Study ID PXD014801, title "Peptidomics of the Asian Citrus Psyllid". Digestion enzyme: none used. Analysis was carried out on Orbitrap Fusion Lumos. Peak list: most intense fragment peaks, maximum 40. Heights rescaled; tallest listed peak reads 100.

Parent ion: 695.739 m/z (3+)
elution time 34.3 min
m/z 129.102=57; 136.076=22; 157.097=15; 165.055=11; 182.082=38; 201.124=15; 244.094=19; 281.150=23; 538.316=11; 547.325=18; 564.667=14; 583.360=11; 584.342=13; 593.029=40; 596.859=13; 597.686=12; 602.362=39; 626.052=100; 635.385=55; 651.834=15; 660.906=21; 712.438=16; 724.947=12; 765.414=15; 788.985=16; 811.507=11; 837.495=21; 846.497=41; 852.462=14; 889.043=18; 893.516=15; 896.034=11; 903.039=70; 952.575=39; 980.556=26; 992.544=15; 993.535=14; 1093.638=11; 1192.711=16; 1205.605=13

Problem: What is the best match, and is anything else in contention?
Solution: AGDLLRPEKIVKGAKDIVY - almost certain, 99%

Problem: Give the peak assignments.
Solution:
903.039	b17²⁺
846.497	b16²⁺
952.575	b18²⁺
182.082	y1
980.556	b9
281.150	y2
136.076	immonium Y
837.495	b16-H2O²⁺
660.906	b12²⁺
244.094	b3
547.325	b10²⁺
788.985	b15²⁺
1192.711	b11
893.516	y8
765.414	y7
852.462	b8
596.859	b11²⁺
538.316	b10-H2O²⁺
1093.638	b10

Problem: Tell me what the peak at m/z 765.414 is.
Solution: That peak, m/z 765.414, is y7: the last 7 residues (GAKDIVY), charge 1+.

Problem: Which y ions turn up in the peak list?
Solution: y1, y2, y7 and y8.

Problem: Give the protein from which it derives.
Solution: Uncharacterized protein LOC108252177 (LOC108252177, A0A3Q0IUW8), residues 87 to 105.

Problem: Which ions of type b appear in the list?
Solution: b3, b8, b9, b10, b11, b12, b15, b16, b17 and b18.